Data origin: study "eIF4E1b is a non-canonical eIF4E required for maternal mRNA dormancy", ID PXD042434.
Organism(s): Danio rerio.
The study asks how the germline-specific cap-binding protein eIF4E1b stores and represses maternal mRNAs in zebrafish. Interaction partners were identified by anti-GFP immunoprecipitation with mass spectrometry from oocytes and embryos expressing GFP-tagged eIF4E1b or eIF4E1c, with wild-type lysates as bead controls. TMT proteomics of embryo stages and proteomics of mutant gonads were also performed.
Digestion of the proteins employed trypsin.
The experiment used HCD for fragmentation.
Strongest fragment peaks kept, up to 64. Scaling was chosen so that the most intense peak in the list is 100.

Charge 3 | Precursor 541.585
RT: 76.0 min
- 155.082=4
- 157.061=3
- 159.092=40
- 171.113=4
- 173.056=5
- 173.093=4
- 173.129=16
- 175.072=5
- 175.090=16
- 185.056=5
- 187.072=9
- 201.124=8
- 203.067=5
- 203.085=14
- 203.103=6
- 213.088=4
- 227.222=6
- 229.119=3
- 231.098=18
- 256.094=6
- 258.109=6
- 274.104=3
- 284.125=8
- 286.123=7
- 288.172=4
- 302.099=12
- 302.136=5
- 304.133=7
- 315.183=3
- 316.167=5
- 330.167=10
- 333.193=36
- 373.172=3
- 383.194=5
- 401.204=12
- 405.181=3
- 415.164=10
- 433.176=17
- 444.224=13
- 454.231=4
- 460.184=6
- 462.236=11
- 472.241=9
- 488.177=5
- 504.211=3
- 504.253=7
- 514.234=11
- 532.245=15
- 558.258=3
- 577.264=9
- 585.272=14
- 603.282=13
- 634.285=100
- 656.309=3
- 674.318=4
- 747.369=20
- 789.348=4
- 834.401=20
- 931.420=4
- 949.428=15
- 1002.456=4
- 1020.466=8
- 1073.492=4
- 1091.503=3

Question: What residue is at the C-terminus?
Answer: Lysine, K.

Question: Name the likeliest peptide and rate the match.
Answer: MATEVAADSLGDEWK (very strong)

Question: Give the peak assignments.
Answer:
m/z 155.08: AT-H2O internal
m/z 159.09: imm W
m/z 171.11: VA internal
m/z 173.06: GD internal
m/z 173.09: AT internal
m/z 173.13: SL-CO internal
m/z 175.07: DS-CO internal
m/z 175.09: a2
m/z 185.06: DS-H2O internal
m/z 187.07: AD internal
m/z 201.12: SL internal
m/z 203.07: DS internal
m/z 203.09: b2
m/z 203.10: TE-CO internal
m/z 213.09: TE-H2O internal
m/z 229.12: EV internal
m/z 231.10: TE internal
m/z 256.09: ADS-H2O internal
m/z 258.11: AAD internal
m/z 274.10: ADS internal
m/z 284.13: ATE-H2O internal
m/z 286.12: b3-H2O
m/z 302.10: GDE internal
m/z 302.14: ATE internal
m/z 304.13: b3
m/z 315.18: y2-H2O
m/z 316.17: y2-NH3
m/z 330.17: TEV internal
m/z 333.19: y2
m/z 373.17: DSLG internal
m/z 401.20: ATEV internal
m/z 405.18: a4
m/z 415.16: b4-H2O
m/z 433.18: b4
m/z 444.22: y3-H2O
m/z 462.24: y3
m/z 488.18: GDEW internal
m/z 504.25: a5
m/z 514.23: b5-H2O
m/z 532.25: b5
m/z 577.26: y4
m/z 585.27: b6-H2O
m/z 603.28: b6
m/z 634.29: y5
m/z 656.31: b7-H2O
m/z 674.32: b7
m/z 747.37: y6
m/z 789.35: b8
m/z 834.40: y7
m/z 931.42: y8-H2O
m/z 949.43: y8
m/z 1002.46: y9-H2O
m/z 1020.47: y9
m/z 1073.49: y10-H2O
m/z 1091.50: y10

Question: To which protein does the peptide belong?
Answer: 40S ribosomal protein S6 (rps6, Q6DHL6), residues 32 to 46.

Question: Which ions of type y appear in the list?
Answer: y2, y3, y4, y5, y6, y7, y8, y9 and y10.

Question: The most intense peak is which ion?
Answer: m/z 634.285 is labelled y5, which refers to the last 5 residues (GDEWK), charge 1+.

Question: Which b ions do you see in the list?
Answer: b2, b3, b4, b5, b6, b7 and b8.